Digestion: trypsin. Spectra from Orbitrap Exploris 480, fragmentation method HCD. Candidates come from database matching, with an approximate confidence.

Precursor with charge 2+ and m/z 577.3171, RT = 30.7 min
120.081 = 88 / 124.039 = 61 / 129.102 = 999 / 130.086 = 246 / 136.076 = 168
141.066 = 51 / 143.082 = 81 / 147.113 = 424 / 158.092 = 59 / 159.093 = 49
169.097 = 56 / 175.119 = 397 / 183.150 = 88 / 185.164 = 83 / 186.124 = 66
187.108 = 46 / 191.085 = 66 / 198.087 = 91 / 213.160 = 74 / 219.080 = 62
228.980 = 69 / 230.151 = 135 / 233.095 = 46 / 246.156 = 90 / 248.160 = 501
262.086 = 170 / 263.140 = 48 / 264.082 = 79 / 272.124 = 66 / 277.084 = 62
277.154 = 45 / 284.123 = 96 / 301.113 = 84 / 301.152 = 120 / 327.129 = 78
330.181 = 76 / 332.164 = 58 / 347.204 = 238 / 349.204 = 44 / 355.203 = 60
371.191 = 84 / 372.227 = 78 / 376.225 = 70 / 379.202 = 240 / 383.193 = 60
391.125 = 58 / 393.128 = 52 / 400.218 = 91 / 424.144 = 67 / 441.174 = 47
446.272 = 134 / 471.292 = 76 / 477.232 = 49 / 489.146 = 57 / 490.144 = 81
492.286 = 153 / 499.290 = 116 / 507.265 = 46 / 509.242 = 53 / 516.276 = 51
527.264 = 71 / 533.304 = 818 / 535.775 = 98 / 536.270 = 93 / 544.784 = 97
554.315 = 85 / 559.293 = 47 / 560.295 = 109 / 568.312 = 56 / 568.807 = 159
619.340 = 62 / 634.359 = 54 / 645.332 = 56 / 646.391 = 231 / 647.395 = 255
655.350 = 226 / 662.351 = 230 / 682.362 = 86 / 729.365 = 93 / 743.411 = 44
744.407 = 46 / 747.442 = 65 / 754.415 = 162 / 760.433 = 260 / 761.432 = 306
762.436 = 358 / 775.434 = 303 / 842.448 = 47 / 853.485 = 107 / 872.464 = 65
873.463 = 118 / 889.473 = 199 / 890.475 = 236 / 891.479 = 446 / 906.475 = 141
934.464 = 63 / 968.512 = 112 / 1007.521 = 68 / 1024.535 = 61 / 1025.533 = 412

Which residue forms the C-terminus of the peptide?
K (lysine).

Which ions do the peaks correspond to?
147.113	y1
248.160	y2
379.202	y3
492.286	y4
655.350	y5
754.415	y6
853.485	y7
968.512	y8
1025.533	y9
186.124	b2
301.152	b3
400.218	b4
499.290	b5
662.351	b6
775.434	b7
906.475	b8
1007.521	b9
129.102	y1-H2O
130.086	y1-NH3
230.151	y2-H2O
169.097	b2-NH3
284.123	b3-NH3
383.193	b4-NH3
372.227	a4
471.292	a5
634.359	a6
747.442	a7
568.312	precursor-H2O²⁺
568.807	precursor-NH3²⁺
272.124	internal GDV
371.191	internal GDVV
376.225	internal VYL
477.232	internal DVVY
507.265	internal VYLM
509.242	internal YLMT
136.076	imm(Y)

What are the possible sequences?
KGDVVYLMTK
Est. probability: 0.99
Probable co-eluting peptide: GGM[Oxidation]ENISVTAR (2+), giving y1 175.119, y2 246.156, b3 262.086, y3 347.204, b4 391.125, y4 446.272, y5 533.304, y6 646.391, y7 760.433, y8 889.473